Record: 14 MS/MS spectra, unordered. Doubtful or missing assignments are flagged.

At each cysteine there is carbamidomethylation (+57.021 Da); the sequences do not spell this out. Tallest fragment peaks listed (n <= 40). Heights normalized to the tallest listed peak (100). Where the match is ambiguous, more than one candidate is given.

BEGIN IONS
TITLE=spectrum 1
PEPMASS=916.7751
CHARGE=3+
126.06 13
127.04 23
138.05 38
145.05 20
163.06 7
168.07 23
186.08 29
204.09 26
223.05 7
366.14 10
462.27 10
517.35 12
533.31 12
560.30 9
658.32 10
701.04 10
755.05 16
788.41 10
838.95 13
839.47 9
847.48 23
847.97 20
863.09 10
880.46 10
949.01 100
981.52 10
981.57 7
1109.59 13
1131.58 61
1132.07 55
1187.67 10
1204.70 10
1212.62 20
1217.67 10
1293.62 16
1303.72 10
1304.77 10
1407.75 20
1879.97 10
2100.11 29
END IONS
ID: unassigned

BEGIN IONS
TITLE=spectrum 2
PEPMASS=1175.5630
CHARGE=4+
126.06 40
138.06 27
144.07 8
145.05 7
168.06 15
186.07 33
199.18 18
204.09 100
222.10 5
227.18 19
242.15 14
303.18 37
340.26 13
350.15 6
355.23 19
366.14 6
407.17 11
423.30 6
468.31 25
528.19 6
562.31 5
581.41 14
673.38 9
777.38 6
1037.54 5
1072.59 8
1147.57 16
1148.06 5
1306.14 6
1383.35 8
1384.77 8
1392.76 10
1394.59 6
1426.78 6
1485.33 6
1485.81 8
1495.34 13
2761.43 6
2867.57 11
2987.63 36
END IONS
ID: IILQILPLNLTCGKEYLEVRDQR plus an N-glycan near 1915 Da; its composition is open - strong
Peak assignments:
138.06	HexNAc fragment oxonium
144.07	HexNAc fragment oxonium
168.06	HexNAc-2H2O oxonium
186.07	HexNAc-H2O oxonium
199.18	a2
204.09	HexNAc oxonium
227.18	b2
303.18	y2
340.26	b3
355.23	internal-ILQ
366.14	HexHexNAc oxonium
468.31	b4
528.19	Hex2HexNAc oxonium
581.41	b5
673.38	y5
1037.54	y17-NH3++
1392.76	Y0++
2987.63	Y1

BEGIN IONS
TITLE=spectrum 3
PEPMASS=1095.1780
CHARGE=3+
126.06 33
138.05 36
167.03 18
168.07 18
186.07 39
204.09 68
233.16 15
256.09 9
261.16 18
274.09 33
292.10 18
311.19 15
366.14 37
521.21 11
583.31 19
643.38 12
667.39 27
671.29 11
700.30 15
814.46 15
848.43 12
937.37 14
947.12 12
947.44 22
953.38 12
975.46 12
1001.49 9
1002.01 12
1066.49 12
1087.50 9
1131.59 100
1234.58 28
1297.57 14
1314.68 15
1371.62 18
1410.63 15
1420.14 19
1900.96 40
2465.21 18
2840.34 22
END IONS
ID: unknown

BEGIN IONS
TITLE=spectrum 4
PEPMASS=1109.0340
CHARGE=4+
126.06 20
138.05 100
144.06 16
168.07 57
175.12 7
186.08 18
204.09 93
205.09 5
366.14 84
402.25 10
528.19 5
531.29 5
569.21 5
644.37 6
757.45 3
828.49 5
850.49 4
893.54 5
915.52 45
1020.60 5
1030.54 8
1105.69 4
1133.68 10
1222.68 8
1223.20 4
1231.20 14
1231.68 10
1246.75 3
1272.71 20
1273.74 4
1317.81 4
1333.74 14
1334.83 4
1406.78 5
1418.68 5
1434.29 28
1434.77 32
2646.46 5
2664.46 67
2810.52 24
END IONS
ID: LLRPNQQAVILAN[Glycan:HexNAc5Hex5Fuc1]DSAILEVQR - strong
Calculated mass: 4432.1001 Da
Peak assignments:
138.05	HexNAc fragment oxonium
144.06	HexNAc fragment oxonium
168.07	HexNAc-2H2O oxonium
175.12	y1
186.08	HexNAc-H2O oxonium
204.09	HexNAc oxonium
366.14	HexHexNAc oxonium
402.25	y3
528.19	Hex2HexNAc oxonium
531.29	y4
644.37	y5
757.45	y6
828.49	y7
850.49	b7
915.52	y8
1020.60	b9
1030.54	y9
1133.68	b10
1231.20	Y0++
1246.75	b11
1317.81	b12
1434.29	Y2++
2664.46	Y1
2810.52	Y1+Fuc

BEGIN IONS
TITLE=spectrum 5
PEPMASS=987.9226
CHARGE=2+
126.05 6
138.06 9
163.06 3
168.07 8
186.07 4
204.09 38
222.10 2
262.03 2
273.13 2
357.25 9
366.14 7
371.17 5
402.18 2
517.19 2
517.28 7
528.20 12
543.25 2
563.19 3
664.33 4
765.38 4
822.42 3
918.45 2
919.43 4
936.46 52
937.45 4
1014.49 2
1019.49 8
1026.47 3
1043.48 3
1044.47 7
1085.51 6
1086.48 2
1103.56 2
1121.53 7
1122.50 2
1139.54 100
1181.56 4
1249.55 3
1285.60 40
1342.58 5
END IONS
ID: N[Glycan:HexNAc2Hex3Fuc1]GTFCPLK - strong
Calculated mass: 1973.8286 Da
Peak assignments:
138.06	HexNAc fragment oxonium
168.07	HexNAc-2H2O oxonium
186.07	HexNAc-H2O oxonium
204.09	HexNAc oxonium
357.25	y3
366.14	HexHexNAc oxonium
402.18	b4-H2O
517.28	y4
528.20	Hex2HexNAc oxonium
563.19	b5-NH3
765.38	y6
822.42	y7
936.46	Y0
1139.54	Y1
1285.60	Y1+Fuc

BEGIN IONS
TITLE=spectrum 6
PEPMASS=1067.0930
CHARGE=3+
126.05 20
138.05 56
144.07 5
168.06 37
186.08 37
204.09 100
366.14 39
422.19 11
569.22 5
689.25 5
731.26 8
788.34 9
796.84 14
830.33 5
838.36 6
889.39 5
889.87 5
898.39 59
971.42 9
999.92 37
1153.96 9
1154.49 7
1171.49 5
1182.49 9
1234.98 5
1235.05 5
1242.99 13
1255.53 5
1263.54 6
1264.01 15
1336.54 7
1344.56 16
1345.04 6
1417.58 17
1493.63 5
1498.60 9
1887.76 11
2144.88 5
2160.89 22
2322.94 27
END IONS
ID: no peptide assigned

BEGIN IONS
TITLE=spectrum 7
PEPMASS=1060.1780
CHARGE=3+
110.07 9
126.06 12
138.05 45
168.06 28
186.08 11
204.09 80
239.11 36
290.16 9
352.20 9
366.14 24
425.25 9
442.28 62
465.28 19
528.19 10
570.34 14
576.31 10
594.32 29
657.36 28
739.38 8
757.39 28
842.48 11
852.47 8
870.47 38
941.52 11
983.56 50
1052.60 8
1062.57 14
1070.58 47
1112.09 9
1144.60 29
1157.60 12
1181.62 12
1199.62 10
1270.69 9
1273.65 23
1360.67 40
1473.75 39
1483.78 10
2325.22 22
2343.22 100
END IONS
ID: HTLLEYLLSEGNLSQPAVR with an N-glycan of about 1038 Da, composition not settled - strong
Peak assignments:
110.07	immonium H
138.05	HexNAc fragment oxonium
168.06	HexNAc-2H2O oxonium
186.08	HexNAc-H2O oxonium
204.09	HexNAc oxonium
239.11	b2
352.20	b3
366.14	HexHexNAc oxonium
425.25	y4-NH3
442.28	y4
465.28	b4
528.19	Hex2HexNAc oxonium
570.34	y5
576.31	b5-H2O
594.32	b5
657.36	y6
739.38	b6-H2O
757.39	b6
842.48	a7
852.47	b7-H2O
870.47	b7
941.52	y9
983.56	b8
1052.60	b9-H2O
1070.58	b9
1157.60	y11
1181.62	b10-H2O
1199.62	b10
1270.69	y12
1273.65	Y2++
1483.78	b13
2343.22	Y1

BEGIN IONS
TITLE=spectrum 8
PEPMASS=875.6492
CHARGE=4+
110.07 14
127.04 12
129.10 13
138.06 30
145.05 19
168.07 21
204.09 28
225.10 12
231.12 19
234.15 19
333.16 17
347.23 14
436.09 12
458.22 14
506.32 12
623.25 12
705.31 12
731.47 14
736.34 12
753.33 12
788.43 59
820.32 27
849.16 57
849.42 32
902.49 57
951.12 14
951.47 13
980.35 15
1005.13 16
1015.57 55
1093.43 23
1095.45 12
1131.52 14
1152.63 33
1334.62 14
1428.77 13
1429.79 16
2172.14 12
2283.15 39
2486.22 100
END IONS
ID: KHWN[Glycan:HexNAc2Hex5]SSDYLHLNPANFAIR - strong
Calculated mass: 3498.5573 Da
Peak assignments:
110.07	immonium H
138.06	HexNAc fragment oxonium
168.07	HexNAc-2H2O oxonium
204.09	HexNAc oxonium
506.32	y4
788.43	y7
902.49	y8
951.12	Y3+++
1005.13	Y4+++
1015.57	y9
1131.52	b9
1152.63	y10
1428.77	y12
2283.15	Y0
2486.22	Y1

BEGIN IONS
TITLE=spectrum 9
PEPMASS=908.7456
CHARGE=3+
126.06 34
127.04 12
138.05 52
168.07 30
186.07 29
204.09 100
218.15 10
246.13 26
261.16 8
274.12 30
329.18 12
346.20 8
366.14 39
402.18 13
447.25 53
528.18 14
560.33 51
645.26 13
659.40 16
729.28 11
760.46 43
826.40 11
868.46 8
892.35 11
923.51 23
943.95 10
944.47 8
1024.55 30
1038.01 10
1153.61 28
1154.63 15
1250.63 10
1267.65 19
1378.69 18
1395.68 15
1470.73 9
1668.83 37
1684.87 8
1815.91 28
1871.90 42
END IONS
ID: CLQNETYTVLTQAK plus an N-glycan near 1054 Da; its composition is open, taking the precursor as the M+1 isotope peak - strong
Peak assignments:
138.05	HexNAc fragment oxonium
168.07	HexNAc-2H2O oxonium
186.07	HexNAc-H2O oxonium
204.09	HexNAc oxonium
218.15	y2
246.13	a2
274.12	b2
329.18	y3-NH3
346.20	y3
366.14	HexHexNAc oxonium
402.18	b3
447.25	y4
560.33	y5
645.26	b5
659.40	y6
729.28	b6-NH3
760.46	y7
892.35	b7-NH3
923.51	y8
1024.55	y9
1038.01	Y2++
1153.61	y10
1250.63	y11-NH3
1267.65	y11
1378.69	y12-NH3
1395.68	y12
1668.83	Y0
1871.90	Y1

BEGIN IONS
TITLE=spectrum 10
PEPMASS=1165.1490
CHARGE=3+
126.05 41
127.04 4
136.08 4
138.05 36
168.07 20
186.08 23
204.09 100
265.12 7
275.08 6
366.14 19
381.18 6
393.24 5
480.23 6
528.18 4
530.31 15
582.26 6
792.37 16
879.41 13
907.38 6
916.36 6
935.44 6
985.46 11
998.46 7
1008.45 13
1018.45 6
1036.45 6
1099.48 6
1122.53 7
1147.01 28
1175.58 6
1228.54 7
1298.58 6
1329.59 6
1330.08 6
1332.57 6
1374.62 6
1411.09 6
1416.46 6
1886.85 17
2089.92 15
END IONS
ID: TYLCNNLTDM[Oxidation]DHFVK, glycosylated (about 1607 Da of glycan, composition uncertain) - strong
Peak assignments:
136.08	immonium Y
138.05	HexNAc fragment oxonium
168.07	HexNAc-2H2O oxonium
186.08	HexNAc-H2O oxonium
204.09	HexNAc oxonium
265.12	b2
275.08	internal-CN
366.14	HexHexNAc oxonium
528.18	Hex2HexNAc oxonium
530.31	y4
792.37	y6
879.41	b7
907.38	y7
1008.45	y8
1147.01	Y2++
1332.57	y11-NH3
1886.85	Y0
2089.92	Y1

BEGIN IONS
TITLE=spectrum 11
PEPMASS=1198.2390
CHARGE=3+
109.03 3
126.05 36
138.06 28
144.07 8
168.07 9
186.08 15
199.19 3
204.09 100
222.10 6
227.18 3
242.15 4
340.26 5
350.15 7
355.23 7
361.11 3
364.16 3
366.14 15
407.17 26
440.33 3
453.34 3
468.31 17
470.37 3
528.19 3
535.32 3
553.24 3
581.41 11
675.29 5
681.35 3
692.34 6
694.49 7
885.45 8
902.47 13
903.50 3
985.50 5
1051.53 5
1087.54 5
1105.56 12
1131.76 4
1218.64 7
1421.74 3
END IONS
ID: unidentified

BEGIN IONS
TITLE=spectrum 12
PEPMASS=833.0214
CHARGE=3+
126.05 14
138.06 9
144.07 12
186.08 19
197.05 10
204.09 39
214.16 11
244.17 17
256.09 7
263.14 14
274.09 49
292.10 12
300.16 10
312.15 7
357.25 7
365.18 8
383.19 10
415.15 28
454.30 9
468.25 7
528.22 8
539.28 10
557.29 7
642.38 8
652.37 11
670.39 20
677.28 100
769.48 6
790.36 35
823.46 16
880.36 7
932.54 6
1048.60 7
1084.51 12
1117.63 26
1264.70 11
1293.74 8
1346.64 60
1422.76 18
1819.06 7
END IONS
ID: none found

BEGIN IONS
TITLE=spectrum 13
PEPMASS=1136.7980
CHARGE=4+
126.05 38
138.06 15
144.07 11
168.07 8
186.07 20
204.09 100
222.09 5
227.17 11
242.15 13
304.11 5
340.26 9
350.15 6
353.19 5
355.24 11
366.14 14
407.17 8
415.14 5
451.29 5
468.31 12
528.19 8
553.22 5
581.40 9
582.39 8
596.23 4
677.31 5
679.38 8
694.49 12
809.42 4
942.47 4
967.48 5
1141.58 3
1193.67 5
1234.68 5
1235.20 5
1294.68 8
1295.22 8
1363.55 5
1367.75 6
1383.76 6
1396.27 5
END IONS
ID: IILQILPLNLTCGKEYLEVR, glycosylated (about 2159 Da of glycan, composition uncertain) - strong
Peak assignments:
138.06	HexNAc fragment oxonium
144.07	HexNAc fragment oxonium
168.07	HexNAc-2H2O oxonium
186.07	HexNAc-H2O oxonium
204.09	HexNAc oxonium
227.17	b2
242.15	internal-LQ
340.26	b3
366.14	HexHexNAc oxonium
451.29	b4-NH3
468.31	b4
528.19	Hex2HexNAc oxonium
581.40	b5
679.38	y5
694.49	b6
1367.75	Y1+Fuc++
1396.27	Y2++

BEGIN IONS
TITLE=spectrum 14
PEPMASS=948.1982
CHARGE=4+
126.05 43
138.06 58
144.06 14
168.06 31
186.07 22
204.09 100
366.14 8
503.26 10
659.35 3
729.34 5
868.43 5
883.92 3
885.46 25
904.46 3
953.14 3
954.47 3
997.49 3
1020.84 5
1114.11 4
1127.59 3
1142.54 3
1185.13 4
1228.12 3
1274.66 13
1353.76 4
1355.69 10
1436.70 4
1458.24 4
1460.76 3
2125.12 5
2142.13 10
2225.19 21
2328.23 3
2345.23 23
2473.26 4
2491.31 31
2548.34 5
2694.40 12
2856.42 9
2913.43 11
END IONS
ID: KKN[Glycan:HexNAc5Hex3Fuc1]TSTELIIEPERPSSGR - strong
Calculated mass: 3788.7573 Da
Peak assignments:
138.06	HexNAc fragment oxonium
144.06	HexNAc fragment oxonium
168.06	HexNAc-2H2O oxonium
186.07	HexNAc-H2O oxonium
204.09	HexNAc oxonium
366.14	HexHexNAc oxonium
503.26	y5
659.35	y6
868.43	y8-NH3
885.46	y8
997.49	y9-NH3
1127.59	y10
1274.66	Y2++
1353.76	y12
1355.69	Y3++
1436.70	Y4++
2142.13	Y0
2345.23	Y1
2491.31	Y1+Fuc
2548.34	Y2
2694.40	Y2+Fuc

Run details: Organism of origin: Sus scrofa domesticus. Protein digestion was performed with trypsin. MS used: TripleTOF 5600.